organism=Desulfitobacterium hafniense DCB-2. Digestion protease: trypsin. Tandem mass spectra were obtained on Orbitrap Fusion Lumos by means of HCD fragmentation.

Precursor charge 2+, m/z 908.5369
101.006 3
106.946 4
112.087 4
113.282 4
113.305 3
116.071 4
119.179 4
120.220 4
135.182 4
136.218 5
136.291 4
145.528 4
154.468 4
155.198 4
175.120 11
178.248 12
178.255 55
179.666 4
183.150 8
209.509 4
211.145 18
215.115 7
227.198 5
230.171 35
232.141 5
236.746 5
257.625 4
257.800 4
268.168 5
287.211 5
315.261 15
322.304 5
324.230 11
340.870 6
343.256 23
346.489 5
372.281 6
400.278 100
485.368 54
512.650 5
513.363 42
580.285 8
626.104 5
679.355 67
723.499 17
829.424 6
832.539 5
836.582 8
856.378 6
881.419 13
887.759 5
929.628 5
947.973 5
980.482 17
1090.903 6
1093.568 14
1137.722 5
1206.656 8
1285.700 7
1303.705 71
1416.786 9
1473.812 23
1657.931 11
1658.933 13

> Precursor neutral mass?
Take the m/z, subtract 1.00728, multiply what remains by 2, and you get 1815.059 Da.

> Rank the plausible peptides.
[TMT6plex]-LGIPLLVSDVGGSFGR
Match confidence: almost certain
Lower-ranked matches: none found

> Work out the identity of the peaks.
175.120 is y(1), 232.141 is y(2), 580.285 is y(6), 679.355 is y(7), 881.419 is y(9), 980.482 is y(10), 1093.568 is y(11), 1206.656 is y(12), 1303.705 is y(13), 1416.786 is y(14), 1473.812 is y(15), 343.256 is b(1), 400.278 is b(2), 513.363 is b(3), 723.499 is b(5), 836.582 is b(6), 1137.722 is b(9), 215.115 is y(2)-NH3, 1285.700 is y(13)-H2O, 315.261 is a(1), 372.281 is a(2), 485.368 is a(3), 183.150 is int(IP-CO), 211.145 is int(IP), 268.168 is int(GIP), 324.230 is int(IPL), 112.087 is immonium R-NH3, 230.171 is intact tag

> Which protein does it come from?
Probable chemoreceptor glutamine deamidase CheD (cheD, B8FTP6), residues 122 to 137.

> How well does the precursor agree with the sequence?
Compared with the calculated m/z (908.5301), the error amounts to +7.4 ppm.

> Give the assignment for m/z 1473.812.
The peak at m/z 1473.812 is y(15): the last 15 residues (GIPLLVSDVGGSFGR), charge 1+.

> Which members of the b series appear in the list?
b1, b2, b3, b5, b6 and b9.